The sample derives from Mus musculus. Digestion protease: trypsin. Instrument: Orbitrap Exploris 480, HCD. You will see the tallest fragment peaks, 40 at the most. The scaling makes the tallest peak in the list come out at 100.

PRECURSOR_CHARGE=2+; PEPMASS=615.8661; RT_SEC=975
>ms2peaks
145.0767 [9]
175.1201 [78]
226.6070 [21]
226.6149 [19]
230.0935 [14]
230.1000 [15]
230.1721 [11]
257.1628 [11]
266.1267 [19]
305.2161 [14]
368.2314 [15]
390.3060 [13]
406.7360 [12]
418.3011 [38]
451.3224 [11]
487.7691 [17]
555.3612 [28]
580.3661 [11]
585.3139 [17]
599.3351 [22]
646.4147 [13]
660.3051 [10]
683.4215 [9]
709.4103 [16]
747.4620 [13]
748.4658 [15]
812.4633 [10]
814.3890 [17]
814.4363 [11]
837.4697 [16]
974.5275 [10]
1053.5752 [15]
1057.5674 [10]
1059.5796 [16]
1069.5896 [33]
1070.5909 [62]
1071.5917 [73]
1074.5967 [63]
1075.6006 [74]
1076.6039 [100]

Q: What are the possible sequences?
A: (+304.21)-LVETHATR (almost certain, 98%)

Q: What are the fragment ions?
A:
- y1, 175.1201
- intact tag, 305.2161
- a1, 390.3060
- b1, 418.3011
- y5, 585.3139
- b3, 646.4147
- b4, 747.4620